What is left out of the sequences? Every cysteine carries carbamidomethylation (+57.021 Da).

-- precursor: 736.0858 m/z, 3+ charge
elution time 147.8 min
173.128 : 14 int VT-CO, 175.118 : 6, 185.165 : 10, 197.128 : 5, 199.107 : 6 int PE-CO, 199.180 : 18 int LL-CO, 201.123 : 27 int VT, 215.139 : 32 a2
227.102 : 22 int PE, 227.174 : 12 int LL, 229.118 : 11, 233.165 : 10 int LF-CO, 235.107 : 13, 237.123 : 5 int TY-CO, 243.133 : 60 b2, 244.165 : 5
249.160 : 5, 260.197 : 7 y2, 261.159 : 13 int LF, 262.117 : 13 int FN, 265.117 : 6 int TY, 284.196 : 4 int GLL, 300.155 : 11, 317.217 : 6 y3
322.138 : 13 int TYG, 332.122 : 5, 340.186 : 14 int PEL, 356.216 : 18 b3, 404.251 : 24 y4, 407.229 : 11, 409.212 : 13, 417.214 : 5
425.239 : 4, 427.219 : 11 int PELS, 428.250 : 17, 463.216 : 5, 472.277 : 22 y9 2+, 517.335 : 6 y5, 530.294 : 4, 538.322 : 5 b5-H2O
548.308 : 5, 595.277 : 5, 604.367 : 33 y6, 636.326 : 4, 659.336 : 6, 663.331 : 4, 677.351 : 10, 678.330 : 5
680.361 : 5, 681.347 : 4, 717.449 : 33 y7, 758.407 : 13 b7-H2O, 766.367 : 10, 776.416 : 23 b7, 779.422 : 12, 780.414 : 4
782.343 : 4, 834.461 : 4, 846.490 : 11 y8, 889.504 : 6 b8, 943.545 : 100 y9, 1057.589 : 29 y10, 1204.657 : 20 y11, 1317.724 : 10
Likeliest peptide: IEIVTYGLLFNPELSISGIK
P(correct): 99%
Elemental formula: C104H168N22O30
Calculated monoisotopic mass: 2205.2297 Da
Matched intensity: 74%
Bonds covered: 14 of 19
Species: Mytilus edulis
Observed mass: 2205.236 Da
Order taken from the database: I1-E2, V4-G7, I19-K20

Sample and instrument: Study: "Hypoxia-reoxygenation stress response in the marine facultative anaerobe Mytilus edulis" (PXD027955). This one is from Mytilus edulis. Digestive gland mitochondria; Pro-Q Diamond phosphoprotein enrichment; short SDS-PAGE, in-gel reduction, alkylation, trypsin digestion, StageTip cleanup; nano-LC reversed phase ESI-MS/MS on Q Exactive Plus, label-free. The sample: material: digestive gland mitochondria; extract: phosphoprotein enrichment; treatment: hypoxia-reoxygenation (10 min anoxia, 15 min reoxygenation). Digest: trypsin.